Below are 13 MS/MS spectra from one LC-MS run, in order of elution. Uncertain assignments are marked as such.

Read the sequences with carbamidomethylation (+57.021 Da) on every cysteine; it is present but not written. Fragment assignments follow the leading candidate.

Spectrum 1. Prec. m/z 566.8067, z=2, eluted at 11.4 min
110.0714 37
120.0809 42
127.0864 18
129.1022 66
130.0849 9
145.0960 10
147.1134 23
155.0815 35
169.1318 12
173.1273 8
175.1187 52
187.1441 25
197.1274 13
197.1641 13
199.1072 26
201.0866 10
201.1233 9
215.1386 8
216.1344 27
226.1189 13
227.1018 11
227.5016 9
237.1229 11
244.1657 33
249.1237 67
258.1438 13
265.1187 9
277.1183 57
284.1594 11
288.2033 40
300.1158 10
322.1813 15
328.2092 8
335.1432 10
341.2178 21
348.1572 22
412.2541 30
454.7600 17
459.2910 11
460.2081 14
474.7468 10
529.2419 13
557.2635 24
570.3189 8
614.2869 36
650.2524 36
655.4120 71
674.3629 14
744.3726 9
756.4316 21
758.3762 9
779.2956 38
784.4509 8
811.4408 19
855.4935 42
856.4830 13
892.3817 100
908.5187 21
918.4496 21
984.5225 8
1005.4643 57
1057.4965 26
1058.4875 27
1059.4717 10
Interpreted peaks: 655.4120 [y6]; 249.1237 [a2]; 129.1022 [y1-H2O]; 277.1183 [b2]; 855.4935 [y8]; 120.0809 [F immonium]; 244.1657 [y2]; 412.2541 [int(PVSK)]; 147.1134 [y1]; 348.1572 [b3]; 459.2910 [y4]; 284.1594 [int(PVS)]; 130.0849 [y1-NH3]; 984.5225 [y9]; 328.2092 [y6++]; 784.4509 [y7]
Interpretation: FEAEPVSKPK via the M+1 peak (99%)
Calculated monoisotopic mass: 1130.5972 Da
Protein's organism: Bos taurus

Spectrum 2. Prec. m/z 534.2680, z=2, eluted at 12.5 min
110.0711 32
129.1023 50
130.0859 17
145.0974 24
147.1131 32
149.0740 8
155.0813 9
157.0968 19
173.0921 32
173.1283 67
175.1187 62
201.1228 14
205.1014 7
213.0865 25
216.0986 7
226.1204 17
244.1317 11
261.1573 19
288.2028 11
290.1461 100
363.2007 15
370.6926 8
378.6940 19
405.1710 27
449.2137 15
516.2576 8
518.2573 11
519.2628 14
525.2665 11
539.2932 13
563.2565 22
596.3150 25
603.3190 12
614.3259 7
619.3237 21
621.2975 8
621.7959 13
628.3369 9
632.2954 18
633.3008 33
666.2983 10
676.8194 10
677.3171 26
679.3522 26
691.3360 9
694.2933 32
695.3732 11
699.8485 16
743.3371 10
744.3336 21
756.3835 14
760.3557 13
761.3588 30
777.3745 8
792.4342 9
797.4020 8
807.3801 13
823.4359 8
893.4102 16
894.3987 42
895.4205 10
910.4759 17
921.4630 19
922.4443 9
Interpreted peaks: 129.1023 [y1-H2O]; 694.2933 [b7]; 147.1131 [y1]; 110.0711 [H immonium]; 213.0865 [b2]; 563.2565 [b6]; 619.3237 [y6]; 261.1573 [y2]; 378.6940 [y7++]; 130.0859 [y1-NH3]; 449.2137 [b4]; 756.3835 [y7]; 807.3801 [b8]; 525.2665 [prec-H2O++]; 244.1317 [y2-NH3]; 666.2983 [a7]
Interpretation: [+26.0157]-EGVHGGMINK (85%); or something else (15%)
Calculated monoisotopic mass: 1066.5230 Da

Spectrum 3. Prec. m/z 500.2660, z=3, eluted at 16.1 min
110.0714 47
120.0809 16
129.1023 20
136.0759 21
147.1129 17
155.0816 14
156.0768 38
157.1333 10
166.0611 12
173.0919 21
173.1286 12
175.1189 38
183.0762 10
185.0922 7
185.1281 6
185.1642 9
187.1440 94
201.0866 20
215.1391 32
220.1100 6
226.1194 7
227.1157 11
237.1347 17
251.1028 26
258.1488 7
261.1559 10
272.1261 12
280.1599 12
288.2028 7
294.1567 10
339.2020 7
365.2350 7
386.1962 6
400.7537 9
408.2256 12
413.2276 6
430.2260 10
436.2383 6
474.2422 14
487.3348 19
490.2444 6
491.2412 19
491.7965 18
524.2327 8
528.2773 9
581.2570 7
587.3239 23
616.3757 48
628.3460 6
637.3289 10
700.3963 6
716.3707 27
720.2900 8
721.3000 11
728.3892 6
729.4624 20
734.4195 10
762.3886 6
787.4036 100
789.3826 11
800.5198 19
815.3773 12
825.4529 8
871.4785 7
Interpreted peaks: 110.0714 [H immonium]; 156.0768 [y1]; 237.1347 [b2]; 227.1157 [y2]; 294.1567 [b5++]; 528.2773 [y5]; 825.4529 [y8]; 728.3892 [y7]; 413.2276 [y8++]; 386.1962 [b7++]
Interpretation: VHVNHSPSISTLAH (80%); or something else (20%)

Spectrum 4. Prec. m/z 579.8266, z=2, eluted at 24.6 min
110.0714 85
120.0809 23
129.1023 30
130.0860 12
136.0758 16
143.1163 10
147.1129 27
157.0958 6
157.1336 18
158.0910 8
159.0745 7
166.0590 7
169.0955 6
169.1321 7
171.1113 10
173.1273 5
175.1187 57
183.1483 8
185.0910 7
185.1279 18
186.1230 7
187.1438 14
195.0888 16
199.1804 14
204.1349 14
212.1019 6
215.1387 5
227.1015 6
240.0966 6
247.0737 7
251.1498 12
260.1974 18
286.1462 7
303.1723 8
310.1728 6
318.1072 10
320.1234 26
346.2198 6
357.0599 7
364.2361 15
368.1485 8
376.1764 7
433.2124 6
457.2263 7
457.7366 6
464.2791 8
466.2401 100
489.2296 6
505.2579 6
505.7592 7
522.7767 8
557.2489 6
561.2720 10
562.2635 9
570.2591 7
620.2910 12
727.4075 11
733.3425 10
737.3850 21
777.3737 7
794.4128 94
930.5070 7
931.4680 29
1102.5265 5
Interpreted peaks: 466.2401 [y8++]; 794.4128 [y7]; 110.0714 [H immonium]; 175.1187 [y1]; 931.4680 [y8]; 120.0809 [F immonium]; 737.3850 [y6]; 195.0888 [int(HG)]; 364.2361 [b3]; 199.1804 [a2]; 251.1498 [int(LH)]; 158.0910 [y1-NH3]; 303.1723 [y2]; 522.7767 [y9++]; 457.2263 [y8-H2O++]; 777.3737 [y7-NH3]; 286.1462 [y2-NH3]; 457.7366 [y8-NH3++]; 346.2198 [b3-H2O]; 433.2124 [y3-NH3]
Interpretation: ILHGSSLFQR via the M+1 peak (99%)
Calculated monoisotopic mass: 1156.6353 Da
Protein's organism: Bos taurus

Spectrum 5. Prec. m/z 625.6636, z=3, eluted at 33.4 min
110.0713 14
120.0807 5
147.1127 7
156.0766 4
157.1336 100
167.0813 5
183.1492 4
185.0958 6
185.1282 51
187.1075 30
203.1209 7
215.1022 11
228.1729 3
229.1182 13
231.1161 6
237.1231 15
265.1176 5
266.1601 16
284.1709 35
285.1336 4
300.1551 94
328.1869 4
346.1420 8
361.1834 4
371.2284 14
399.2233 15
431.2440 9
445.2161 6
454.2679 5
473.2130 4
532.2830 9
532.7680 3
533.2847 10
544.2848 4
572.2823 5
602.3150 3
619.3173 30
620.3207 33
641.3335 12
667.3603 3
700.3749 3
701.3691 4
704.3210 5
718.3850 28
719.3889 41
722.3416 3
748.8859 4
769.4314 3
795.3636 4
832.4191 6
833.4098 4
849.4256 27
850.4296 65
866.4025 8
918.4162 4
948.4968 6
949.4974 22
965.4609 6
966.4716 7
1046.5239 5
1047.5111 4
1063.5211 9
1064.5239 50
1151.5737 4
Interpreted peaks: no ion series assigned
Interpretation: no reliable match

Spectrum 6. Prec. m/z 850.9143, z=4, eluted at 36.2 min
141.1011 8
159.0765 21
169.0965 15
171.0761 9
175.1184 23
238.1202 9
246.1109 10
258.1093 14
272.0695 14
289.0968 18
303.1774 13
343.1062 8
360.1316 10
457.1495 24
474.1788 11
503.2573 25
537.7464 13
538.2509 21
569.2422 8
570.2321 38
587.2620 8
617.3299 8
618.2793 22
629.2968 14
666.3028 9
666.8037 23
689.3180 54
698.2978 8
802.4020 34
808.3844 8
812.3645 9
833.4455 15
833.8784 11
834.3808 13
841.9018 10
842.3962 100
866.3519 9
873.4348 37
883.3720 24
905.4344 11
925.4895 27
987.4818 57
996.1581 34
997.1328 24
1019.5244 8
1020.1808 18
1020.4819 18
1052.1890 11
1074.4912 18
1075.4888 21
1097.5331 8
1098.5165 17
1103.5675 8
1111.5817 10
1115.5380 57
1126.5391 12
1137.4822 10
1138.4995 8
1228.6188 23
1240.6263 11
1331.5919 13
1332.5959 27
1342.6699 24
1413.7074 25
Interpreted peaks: 996.1581 [y27+++]; 1332.5959 [b14-NH3 13C]; 925.4895 [y16++]; 666.8037 [b14-NH3++ 13C]; 175.1184 [y1]; 159.0765 [b2]; 1020.4819 [b11]; 833.4455 [y14++]; 1331.5919 [b14-NH3]; 1126.5391 [y20++]; 1240.6263 [y10]; 1052.1890 [y29+++]; 1111.5817 [y9]; 246.1109 [b3]; 666.3028 [b14-NH3++]; 617.3299 [y16+++]
Interpretation: TGSPAPSADHVQEASDPSLQALESHQDDILKR via the M+1 peak (85%); or something else (15%)
Calculated monoisotopic mass: 3398.6339 Da
Protein's organism: Bos taurus

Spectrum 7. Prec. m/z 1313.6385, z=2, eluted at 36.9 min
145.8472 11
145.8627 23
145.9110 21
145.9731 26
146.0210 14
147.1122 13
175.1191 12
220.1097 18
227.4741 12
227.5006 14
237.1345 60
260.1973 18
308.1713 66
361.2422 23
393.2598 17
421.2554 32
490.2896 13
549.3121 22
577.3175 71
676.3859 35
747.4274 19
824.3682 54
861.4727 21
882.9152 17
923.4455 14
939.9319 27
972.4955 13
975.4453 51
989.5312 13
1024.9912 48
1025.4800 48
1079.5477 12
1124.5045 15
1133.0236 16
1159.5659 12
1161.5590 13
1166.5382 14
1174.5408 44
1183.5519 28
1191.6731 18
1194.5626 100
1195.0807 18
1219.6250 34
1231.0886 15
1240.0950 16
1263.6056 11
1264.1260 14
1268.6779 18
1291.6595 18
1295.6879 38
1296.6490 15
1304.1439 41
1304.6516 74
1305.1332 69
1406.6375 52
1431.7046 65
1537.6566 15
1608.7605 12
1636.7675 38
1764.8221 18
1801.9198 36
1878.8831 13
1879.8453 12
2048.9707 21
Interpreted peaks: 1194.5626 [b10]; 1304.6516 [prec-NH3++]; 577.3175 [y5]; 308.1713 [b3]; 1431.7046 [y13]; 237.1345 [b2]; 824.3682 [b7]; 1406.6375 [b12]; 975.4453 [b17++]; 1024.9912 [b18++]; 1174.5408 [b21-H2O++]; 1304.1439 [prec-H2O++]; 1636.7675 [b14]; 1801.9198 [y16]; 676.3859 [y6]; 1219.6250 [y11]; 421.2554 [b4]; 1183.5519 [b21++]; 939.9319 [b16++]; 361.2422 [y3]; 549.3121 [b5]; 861.4727 [y8]; 2048.9707 [b18]; 747.4274 [y7]; 1195.0807 [y21++]; 1764.8221 [b15]; 260.1973 [y2]; 882.9152 [b15++]; 393.2598 [a4]; 1240.0950 [b22++]; 1133.0236 [b20++]; 1231.0886 [b22-H2O++]; 1124.5045 [b20-NH3++]; 923.4455 [b8]; 490.2896 [y4]; 989.5312 [y9]; 972.4955 [y9-NH3]; 1878.8831 [b16]; 147.1122 [y1]; 1608.7605 [a14]; 1159.5659 [y20++]; 1079.5477 [b9]; 1263.6056 [y22++]
Interpretation: VHAIQCDVRDPDMVQNAVSETIK via the M+1 peak (99%)
Calculated monoisotopic mass: 2624.2687 Da
Protein's organism: Bos taurus

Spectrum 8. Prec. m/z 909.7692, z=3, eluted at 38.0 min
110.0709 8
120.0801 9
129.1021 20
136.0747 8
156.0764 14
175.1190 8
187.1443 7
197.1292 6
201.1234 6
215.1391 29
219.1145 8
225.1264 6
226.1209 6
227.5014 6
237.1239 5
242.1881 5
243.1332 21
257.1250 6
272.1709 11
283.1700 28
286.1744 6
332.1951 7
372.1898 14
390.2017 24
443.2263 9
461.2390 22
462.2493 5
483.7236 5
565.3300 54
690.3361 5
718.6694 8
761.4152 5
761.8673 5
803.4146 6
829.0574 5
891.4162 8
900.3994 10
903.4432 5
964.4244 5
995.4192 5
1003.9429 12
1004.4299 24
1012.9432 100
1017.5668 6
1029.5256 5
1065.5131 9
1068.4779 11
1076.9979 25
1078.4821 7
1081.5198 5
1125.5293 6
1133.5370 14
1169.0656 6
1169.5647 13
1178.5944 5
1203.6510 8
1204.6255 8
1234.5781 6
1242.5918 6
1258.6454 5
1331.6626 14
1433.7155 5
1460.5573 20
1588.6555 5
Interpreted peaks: 1012.9432 [y16++]; 565.3300 [y4]; 215.1391 [a2]; 283.1700 [y4++]; 1076.9979 [y17++]; 1004.4299 [y16-NH3++]; 390.2017 [b3]; 461.2390 [b4]; 243.1332 [b2]; 1133.5370 [y18++]; 372.1898 [b3-H2O]; 1169.5647 [y19++ 13C]; 1003.9429 [y16-H2O++]; 1068.4779 [y17-NH3++]; 272.1709 [y2]; 443.2263 [b4-H2O]; 120.0801 [F immonium]; 175.1190 [y1]; 219.1145 [int(FA)]; 110.0709 [H immonium]; 332.1951 [int(LFA)]; 1242.5918 [y20++]; 1169.0656 [y19++]; 225.1264 [b2-H2O]; 964.4244 [y15++]; 761.8673 [y12++]; 242.1881 [int(LK)]; 903.4432 [prec-H2O+++]
Interpretation: ELFALKPMNCPGHCLMFDHRPR via the M+1 peak (90%)
Calculated monoisotopic mass: 2725.2862 Da
Protein's organism: Bos taurus

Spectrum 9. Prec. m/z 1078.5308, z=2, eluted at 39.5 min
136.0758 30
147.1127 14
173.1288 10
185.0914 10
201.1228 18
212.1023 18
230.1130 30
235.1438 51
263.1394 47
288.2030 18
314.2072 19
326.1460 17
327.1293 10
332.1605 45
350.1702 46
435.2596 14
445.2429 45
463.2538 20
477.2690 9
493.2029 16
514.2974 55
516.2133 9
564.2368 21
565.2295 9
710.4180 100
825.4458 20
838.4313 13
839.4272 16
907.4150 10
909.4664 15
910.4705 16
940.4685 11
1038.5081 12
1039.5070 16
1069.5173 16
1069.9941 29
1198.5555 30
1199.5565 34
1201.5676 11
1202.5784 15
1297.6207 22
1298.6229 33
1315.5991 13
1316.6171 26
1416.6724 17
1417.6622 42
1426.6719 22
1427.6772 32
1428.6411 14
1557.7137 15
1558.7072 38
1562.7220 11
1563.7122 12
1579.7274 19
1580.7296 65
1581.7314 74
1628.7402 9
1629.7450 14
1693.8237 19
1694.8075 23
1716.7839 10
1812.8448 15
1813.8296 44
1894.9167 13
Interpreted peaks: 1581.7314 [y13 13C2]; 1580.7296 [y13 13C]; 235.1438 [a2]; 263.1394 [b2]; 350.1702 [b3]; 445.2429 [b4-H2O]; 332.1605 [b3-H2O]; 136.0758 [Y immonium]; 463.2538 [b4]; 1579.7274 [y13]; 314.2072 [int(SLI)]; 1416.6724 [y12]; 910.4705 [y8 13C]; 1069.5173 [prec-NH3++]; 1039.5070 [y9 13C]; 839.4272 [y7 13C]; 1202.5784 [y10 13C]; 909.4664 [y8]; 147.1127 [y1]; 435.2596 [a4]; 838.4313 [y7]; 1038.5081 [y9]; 1201.5676 [y10]; 477.2690 [int(SLIY)]
Interpretation: YVSLIYTNYEAGKEDYVK via the M+1 peak (50%); or YVSLIYTN[+0.9840]YEAGKEDYVK (40%); or something else (10%)

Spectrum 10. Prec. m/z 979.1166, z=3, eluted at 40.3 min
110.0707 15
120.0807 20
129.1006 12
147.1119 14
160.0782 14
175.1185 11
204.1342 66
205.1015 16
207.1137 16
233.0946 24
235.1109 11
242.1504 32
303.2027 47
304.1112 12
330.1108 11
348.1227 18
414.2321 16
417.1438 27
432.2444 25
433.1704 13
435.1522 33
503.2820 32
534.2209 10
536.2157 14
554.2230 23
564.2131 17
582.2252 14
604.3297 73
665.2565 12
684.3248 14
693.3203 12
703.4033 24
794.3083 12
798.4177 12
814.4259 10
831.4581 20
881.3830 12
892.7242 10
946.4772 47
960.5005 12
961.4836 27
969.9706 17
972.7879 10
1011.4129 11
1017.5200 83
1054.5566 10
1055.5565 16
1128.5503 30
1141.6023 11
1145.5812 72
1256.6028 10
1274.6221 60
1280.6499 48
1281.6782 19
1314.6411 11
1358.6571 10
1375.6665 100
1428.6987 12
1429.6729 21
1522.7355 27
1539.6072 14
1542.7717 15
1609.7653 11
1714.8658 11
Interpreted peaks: 1145.5812 [y10]; 1128.5503 [y10-NH3]; 120.0807 [F immonium]; 969.9706 [y16-NH3++]; 207.1137 [a2]; 110.0707 [H immonium]; 147.1119 [y1]; 1539.6072 [b13]; 129.1006 [y1-H2O]; 235.1109 [b2]; 972.7879 [prec-H2O+++]
Interpretation: FSGDLDDQTCREDLHTLFSNHGEIK via the M+1 peak (55%); or something else (45%)

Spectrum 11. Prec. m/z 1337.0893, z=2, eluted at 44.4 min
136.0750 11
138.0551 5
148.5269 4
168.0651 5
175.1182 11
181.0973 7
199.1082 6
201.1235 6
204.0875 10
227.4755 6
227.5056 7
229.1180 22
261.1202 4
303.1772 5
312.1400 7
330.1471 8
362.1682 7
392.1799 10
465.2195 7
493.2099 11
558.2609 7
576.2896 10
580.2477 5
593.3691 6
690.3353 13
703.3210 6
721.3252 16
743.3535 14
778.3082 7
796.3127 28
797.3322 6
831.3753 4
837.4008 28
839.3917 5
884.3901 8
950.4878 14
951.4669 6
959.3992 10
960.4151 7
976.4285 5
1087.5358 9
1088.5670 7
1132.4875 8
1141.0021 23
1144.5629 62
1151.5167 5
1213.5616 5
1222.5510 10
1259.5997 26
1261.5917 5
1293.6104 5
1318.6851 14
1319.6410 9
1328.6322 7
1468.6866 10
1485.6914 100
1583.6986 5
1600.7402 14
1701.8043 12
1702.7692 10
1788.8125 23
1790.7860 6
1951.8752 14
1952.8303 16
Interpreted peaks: 1485.6914 [y12]; 1144.5629 [y9]; 837.4008 [y6]; 1259.5997 [y10]; 1141.0021 [y19++]; 1788.8125 [y15]; 229.1180 [b2]; 721.3252 [b6]; 1600.7402 [y13]; 743.3535 [y12++]; 1951.8752 [y16]; 950.4878 [y7]; 690.3353 [y5]; 175.1182 [y1]; 493.2099 [int(YPTM)]; 136.0750 [Y immonium]; 576.2896 [y4]; 392.1799 [b3]; 1468.6866 [y12-NH3]; 1222.5510 [y20++]; 1087.5358 [y8]; 884.3901 [b7]; 330.1471 [int(PTM)]; 1132.4875 [y19-NH3++]; 181.0973 [int(PT-H2O)]; 312.1400 [int(PTM-H2O)]; 362.1682 [int(YPT)]; 201.1235 [a2]; 199.1082 [int(PT)]; 703.3210 [b6-H2O]; 1583.6986 [y13-NH3]; 976.4285 [y16++]; 303.1772 [y2]; 580.2477 [int(PTMYS)]
Interpretation: VEYPTMYSTDPEN[+0.9840]GHIFNCIQR via the M+1 peak (90%)
Calculated monoisotopic mass: 2671.1683 Da

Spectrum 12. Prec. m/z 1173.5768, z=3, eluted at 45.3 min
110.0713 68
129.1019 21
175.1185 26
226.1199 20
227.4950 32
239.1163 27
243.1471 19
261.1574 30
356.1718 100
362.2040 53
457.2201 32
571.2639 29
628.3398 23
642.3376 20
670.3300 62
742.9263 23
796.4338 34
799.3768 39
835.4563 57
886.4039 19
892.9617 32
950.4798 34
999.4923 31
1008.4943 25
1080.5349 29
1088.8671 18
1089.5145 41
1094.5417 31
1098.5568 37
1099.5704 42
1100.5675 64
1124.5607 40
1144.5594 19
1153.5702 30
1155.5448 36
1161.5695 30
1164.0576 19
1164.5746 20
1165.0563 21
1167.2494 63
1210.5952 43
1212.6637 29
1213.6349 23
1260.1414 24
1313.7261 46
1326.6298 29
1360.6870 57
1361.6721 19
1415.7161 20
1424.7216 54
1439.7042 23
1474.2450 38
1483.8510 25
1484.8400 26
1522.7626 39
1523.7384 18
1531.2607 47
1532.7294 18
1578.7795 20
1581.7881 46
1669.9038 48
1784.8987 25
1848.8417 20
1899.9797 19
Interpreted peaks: 356.1718 [b3]; 110.0713 [H immonium]; 1167.2494 [prec-H2O+++]; 670.3300 [b6]; 835.4563 [y15++]; 1424.7216 [y25++]; 362.2040 [y3]; 1669.9038 [y15]; 1531.2607 [y27++]; 1313.7261 [y11]; 1581.7881 [y28++]; 1210.5952 [y21++]; 1089.5145 [y19++]; 799.3768 [b7]; 1522.7626 [y27-NH3++]; 1474.2450 [y26++]; 1098.5568 [b10]; 796.4338 [y7]; 950.4798 [y17++]; 892.9617 [y16++]; 457.2201 [b4]; 999.4923 [b9]; 261.1574 [y2]; 1153.5702 [y20++]; 1080.5349 [b10-H2O]; 1212.6637 [y10]; 571.2639 [b5]; 239.1163 [int(HT)]; 1483.8510 [y13]; 1784.8987 [y16]; 1260.1414 [y22++]; 129.1019 [y1-H2O]; 642.3376 [a6]; 1578.7795 [b28++]; 1415.7161 [y25-H2O++]; 1848.8417 [b16]; 886.4039 [b8]; 1144.5594 [y20-H2O++]; 1899.9797 [y17]; 243.1471 [y2-H2O]; 1361.6721 [b24++]
Interpretation: FAHTNVESLVNKYDDDGEGITLFRPSHLTNK via the M+1 peak (99%)
Calculated monoisotopic mass: 3516.7274 Da
Protein's organism: Bos taurus

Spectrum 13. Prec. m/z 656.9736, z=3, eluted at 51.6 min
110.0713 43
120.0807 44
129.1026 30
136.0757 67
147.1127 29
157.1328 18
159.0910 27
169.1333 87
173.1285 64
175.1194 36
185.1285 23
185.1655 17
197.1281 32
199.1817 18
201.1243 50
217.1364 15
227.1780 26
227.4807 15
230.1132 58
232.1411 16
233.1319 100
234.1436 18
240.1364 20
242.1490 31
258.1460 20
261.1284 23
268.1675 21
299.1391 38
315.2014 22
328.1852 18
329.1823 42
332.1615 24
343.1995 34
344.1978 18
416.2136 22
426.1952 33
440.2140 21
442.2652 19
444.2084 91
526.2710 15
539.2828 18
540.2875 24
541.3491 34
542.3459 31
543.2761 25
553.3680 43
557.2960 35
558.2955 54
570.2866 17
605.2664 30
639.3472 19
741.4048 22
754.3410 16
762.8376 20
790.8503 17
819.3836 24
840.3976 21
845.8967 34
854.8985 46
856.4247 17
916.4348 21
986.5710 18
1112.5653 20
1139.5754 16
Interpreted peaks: 233.1319 [a2]; 854.8985 [y15++]; 110.0713 [H immonium]; 845.8967 [y15-H2O++]; 197.1281 [b2-CH4SO]; 605.2664 [y10++]; 129.1026 [y1-H2O]; 147.1127 [y1]; 159.0910 [W immonium]; 819.3836 [y14++]; 332.1615 [b3]; 261.1284 [b2]; 741.4048 [y6]; 268.1675 [b3-CH4SO]; 762.8376 [y13++]; 234.1436 [y2]; 856.4247 [y7]
Interpretation: M[+15.9949]IALSIDSVEDHLAWSK plus a calcium ion in place of two protons (+37.947 Da), site not determined (90%)

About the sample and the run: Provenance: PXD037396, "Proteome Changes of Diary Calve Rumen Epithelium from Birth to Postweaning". Organism(s): Bos taurus. Sample conditions: strain: Holstein; material: rumen epithelium. Proteolysis was carried out with trypsin. Measured on Q Exactive HF (HCD).